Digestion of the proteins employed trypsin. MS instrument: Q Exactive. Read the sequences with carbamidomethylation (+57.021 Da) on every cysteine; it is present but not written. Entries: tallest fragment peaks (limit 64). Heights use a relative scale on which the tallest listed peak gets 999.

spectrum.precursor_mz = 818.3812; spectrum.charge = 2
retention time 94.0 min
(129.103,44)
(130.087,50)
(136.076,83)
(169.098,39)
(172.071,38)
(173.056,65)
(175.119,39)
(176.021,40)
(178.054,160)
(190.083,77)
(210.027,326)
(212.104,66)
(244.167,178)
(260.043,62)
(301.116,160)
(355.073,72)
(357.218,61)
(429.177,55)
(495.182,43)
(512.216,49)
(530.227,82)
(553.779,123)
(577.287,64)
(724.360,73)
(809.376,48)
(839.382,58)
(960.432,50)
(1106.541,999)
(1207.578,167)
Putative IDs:
- DGQQTPGIDFSVEDK [0.99]
Mods: none
Molecular formula: C69H106N18O28
Precursor mass error: +3.3 ppm
Bonds covered: 7 of 14
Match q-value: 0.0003
Precursor neutral mass: 1634.748 Da
Annotated peaks:
| m/z | ion |
|---|---|
| 577.287 | y5 |
| 724.360 | y6 |
| 839.382 | y7 |
| 1106.541 | y10 |
| 553.779 | y10^2 |
| 1207.578 | y11 |
| 173.056 | b2 |
| 301.116 | b3 |
| 429.177 | b4 |
| 530.227 | b5 |
| 129.103 | y1-H2O |
| 130.087 | y1-NH3 |
| 512.216 | b5-H2O |
| 809.376 | parent-H2O^2 |